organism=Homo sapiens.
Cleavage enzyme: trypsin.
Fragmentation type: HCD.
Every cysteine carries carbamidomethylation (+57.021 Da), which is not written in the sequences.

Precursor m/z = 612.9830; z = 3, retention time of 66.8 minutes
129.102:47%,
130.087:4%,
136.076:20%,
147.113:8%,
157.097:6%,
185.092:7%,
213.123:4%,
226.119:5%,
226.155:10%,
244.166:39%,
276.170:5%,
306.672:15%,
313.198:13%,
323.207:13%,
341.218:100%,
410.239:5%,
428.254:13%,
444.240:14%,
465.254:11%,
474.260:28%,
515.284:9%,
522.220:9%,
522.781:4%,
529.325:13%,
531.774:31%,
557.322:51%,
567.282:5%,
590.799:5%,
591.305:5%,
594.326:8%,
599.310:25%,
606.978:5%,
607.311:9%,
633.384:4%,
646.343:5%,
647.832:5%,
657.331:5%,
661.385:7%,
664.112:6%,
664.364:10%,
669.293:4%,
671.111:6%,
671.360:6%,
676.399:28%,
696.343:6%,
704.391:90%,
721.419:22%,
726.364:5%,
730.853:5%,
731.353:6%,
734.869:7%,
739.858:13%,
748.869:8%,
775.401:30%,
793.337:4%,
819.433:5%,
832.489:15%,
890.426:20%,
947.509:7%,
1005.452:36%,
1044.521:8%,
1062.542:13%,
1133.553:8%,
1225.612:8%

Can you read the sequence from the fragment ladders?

Precursor m/z = 612.9830, charge = 3+, neutral mass = 1835.927 Da.

y ladder as read from the C-terminus, with water plus a proton (19.018) as the base:
y1 147.113: +128.095 = K
y2 244.166: +97.053 = P
y3 341.218: +97.052 = P
y4 428.254: +87.036 = S
y5 515.284: +87.030 = S
y7 775.401: +260.117 = possibly L/I + M(+15.99), or P + Y (order not shown)
y8 890.426: +115.025 = D
y9 1005.452: +115.026 = D
y10 1133.553: +128.101 = K
Intact peptide (MH+) less the final y ion: 703.38 = residues left unassigned

b series, read from the N-terminus, starting from a proton (1.007):
b? 157.097: +156.090 = possibly R, or G + V (order not shown)
b? 313.198: +156.101 = R
b? 444.240: +131.042 = M
b? 557.322: +113.082 = L/I
b? 704.391: +147.069 = F
b? 832.489: +128.098 = K
b? 947.509: +115.020 = D
b? 1062.542: +115.033 = D
b? 1225.612: +163.070 = Y

Joining the ladders at b 1225.612 and y 515.284: 97.05 = P

These steps get as far as <156.090>RMLFKDDYPSSPPK, leaving the gaps open. Read L as L or I.

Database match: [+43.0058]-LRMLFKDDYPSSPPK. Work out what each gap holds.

Gap 156.090 -> [+43.0058]-L (156.090)
Total: 1835.924 Da calculated, 1835.927 Da from the precursor.

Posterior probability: 0.99
Assignments:
129.10,a1
130.09,y1-NH3
136.08,imm. Y
147.11,y1
157.10,b1
185.09,int(PS)
226.16,y2-H2O
244.17,y2
276.17,int(FK)
306.67,y6²⁺
313.20,b2
323.21,y3-H2O
341.22,y3
410.24,y4-H2O
428.25,y4
444.24,b3
465.25,b7-H2O²⁺
474.26,b7²⁺
515.28,y5
522.22,int(KDDY)
529.33,a4
531.77,b8²⁺
557.32,b4
567.28,y10²⁺
594.33,y6-H2O
606.98,precursor-H2O³⁺
607.31,precursor-NH3³⁺
676.40,a5
696.34,b11-H2O²⁺
704.39,b5
739.86,b12-H2O²⁺
748.87,b12²⁺
775.40,y7
832.49,b6
890.43,y8
947.51,b7
1005.45,y9
1062.54,b8
1133.55,y10
1225.61,b9